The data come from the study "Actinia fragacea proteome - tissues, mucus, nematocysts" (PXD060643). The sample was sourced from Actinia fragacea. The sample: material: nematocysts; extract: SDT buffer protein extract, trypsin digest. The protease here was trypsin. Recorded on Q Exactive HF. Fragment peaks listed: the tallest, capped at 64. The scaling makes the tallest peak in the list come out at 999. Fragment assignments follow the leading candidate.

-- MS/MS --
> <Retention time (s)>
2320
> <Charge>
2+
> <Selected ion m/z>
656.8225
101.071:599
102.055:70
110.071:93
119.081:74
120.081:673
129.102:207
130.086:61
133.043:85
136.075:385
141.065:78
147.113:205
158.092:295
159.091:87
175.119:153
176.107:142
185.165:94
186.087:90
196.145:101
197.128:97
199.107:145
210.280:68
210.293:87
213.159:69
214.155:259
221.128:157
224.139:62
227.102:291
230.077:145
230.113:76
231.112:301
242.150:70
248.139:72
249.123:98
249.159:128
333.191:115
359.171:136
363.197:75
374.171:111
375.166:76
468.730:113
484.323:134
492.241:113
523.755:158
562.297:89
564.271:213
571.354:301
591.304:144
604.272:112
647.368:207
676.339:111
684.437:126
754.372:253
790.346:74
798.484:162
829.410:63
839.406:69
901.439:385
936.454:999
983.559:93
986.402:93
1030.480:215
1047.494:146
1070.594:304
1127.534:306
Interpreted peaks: Q immonium (101.071), F immonium (120.081), y1-18 (129.102), y1-17 (130.086), Y immonium (136.075), y1 (147.113), W immonium (159.091), a2 (221.128), b2-18 (231.112), b2 (249.123), y2 (333.191), b3-18 (359.171), internal-PYN (375.166), y7^2 (468.730), y8-18^2 (523.755), y4 (562.297), internal-PYNTQ (604.272), y5 (676.339), internal-PYNTQW (790.346), y6 (839.406), y7 (936.454), y8-17 (1047.494)
Best hit: FTQPYNTQWK, probability 99%
Calculated mass: 1311.6248 Da | Bond coverage: 7 of 9 | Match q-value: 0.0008 | Protein match: Serine-arginine protein 55-like (LOC116306158, A0A6P8IXE9) | Protein positions: 104-113 | Order not fixed by the main ion series: F1-T2, T7-Q8